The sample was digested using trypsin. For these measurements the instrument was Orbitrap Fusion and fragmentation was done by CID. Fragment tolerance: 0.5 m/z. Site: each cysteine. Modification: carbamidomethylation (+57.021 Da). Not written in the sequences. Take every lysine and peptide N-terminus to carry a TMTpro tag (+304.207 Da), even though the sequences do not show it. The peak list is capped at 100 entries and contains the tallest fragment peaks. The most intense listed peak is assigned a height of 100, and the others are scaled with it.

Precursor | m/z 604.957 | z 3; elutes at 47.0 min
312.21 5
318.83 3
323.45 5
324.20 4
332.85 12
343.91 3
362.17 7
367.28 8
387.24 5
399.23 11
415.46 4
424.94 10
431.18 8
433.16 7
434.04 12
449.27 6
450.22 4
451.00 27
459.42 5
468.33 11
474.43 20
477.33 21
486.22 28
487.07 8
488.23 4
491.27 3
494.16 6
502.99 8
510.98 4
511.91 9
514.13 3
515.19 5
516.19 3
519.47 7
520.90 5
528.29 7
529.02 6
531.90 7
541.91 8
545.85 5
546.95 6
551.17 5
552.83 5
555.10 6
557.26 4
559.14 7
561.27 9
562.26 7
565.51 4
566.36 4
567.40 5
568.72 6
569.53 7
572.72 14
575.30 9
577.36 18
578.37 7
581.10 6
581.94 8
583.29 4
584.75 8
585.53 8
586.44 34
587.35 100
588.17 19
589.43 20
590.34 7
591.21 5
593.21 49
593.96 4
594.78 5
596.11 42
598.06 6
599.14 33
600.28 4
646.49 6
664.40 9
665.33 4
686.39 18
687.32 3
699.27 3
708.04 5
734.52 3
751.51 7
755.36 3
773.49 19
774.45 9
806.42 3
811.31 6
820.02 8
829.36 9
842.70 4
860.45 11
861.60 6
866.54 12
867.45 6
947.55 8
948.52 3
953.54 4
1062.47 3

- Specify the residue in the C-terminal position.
  Arginine [R].

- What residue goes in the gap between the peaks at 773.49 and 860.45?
  The residue mass of serine (S) is 87.03, which matches the gap of 86.96.

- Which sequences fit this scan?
  GSQSSDSSSSLSSHR 0.99

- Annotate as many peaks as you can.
  y2 312.21
b4++ 332.85
b1 362.17
y7++ 387.24
y3 399.23
y8++ or b2-H2O 431.18
b2 449.27
b7-H2O++ or y4-H2O 468.33
y9++ 474.43
b7++ 477.33
y4 486.22
y4 M+1 487.07
b8-H2O++ 511.91
y11++ 575.30
b3 577.36
b3 M+1 578.37
prec-H2O+++ 599.14
b4 664.40
b4 M+1 665.33
y6 686.39
y6 M+1 687.32
y7 773.49
y7 M+1 774.45
b14++ 820.02
y8 860.45
y8 M+1 861.60
b6 866.54
b6 M+1 867.45
y9 947.55
y9 M+1 948.52
b7 953.54
y10 1062.47